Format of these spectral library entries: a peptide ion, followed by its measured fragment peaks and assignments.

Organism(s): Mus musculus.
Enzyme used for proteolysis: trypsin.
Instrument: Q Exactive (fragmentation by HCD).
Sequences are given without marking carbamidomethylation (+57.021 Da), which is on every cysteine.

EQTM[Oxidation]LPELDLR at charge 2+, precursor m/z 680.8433
peak 101.071 5 = immonium Q
peak 102.055 8 = a1+
peak 110.071 8
peak 120.080 7
peak 129.065 14
peak 129.102 9
peak 136.075 8
peak 147.112 5
peak 159.091 9
peak 175.118 16 = y1+
peak 183.148 7 = int(LP-CO)
peak 201.123 13 = int(LD-CO)
peak 211.143 5 = int(LP)
peak 214.052 5
peak 229.117 11 = int(LD)
peak 240.097 17 = b2-H2O+
peak 241.081 5 = b2-NH3+
peak 249.089 13 = int(TM[Oxidation])
peak 258.108 7 = b2+
peak 288.202 52 = y2+
peak 302.877 6
peak 323.134 17
peak 341.145 18 = b3-H2O+
peak 344.144 19
peak 378.176 9
peak 470.169 19
peak 488.180 15 = b4-H2O+
peak 516.313 7 = y4+
peak 639.837 5
peak 659.391 5
peak 742.407 100 = y6+
peak 773.415 5
peak 774.417 7
peak 855.492 22 = y7+
peak 903.457 9
peak 938.529 7 = y8-CH4SO+
peak 1002.531 7 = y8+
peak 1039.576 11 = y9-CH4SO+
peak 1103.574 10 = y9+
peak 1127.582 5
Chance of being right: 0.99